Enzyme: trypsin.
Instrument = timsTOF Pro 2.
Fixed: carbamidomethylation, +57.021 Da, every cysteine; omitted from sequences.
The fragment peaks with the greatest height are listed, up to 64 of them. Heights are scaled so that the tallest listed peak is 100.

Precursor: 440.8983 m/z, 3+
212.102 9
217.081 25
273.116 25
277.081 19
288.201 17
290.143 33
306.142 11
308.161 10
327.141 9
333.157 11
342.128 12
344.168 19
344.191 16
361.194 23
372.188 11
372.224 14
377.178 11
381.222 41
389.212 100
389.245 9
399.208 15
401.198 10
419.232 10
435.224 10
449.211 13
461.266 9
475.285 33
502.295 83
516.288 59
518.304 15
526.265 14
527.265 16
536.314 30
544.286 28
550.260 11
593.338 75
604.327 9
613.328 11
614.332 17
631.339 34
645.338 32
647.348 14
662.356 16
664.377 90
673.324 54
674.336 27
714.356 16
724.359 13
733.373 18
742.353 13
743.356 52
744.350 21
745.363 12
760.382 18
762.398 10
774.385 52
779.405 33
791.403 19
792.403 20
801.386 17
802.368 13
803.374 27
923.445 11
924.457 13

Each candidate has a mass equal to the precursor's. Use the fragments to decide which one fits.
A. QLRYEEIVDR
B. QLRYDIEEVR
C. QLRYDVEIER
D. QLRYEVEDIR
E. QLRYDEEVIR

Candidate A: QLRYEEIVDR.

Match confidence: almost certain
Peak assignments: 290.143: y2, 389.212: y3, 502.295: y4, 631.339: y5, 760.382: y6, 923.445: y7, 516.288: b8++, 273.116: y2-NH3, 372.188: y3-NH3, 613.328: y5-H2O, 743.356: y6-NH3, 381.222: b3-NH3, 544.286: b4-NH3, 673.324: b5-NH3, 801.386: b6-H2O, 802.368: b6-NH3, 401.198: b6-H2O++, 435.224: parent-NH3+++, 449.211: int. RYE
Apparently also in the isolation window: TDAGFTLR/2 at m/z 440.73, with 217.081: b2, 288.201: y2, 536.314: y4, 593.338: y5, 664.377: y6, 779.405: y7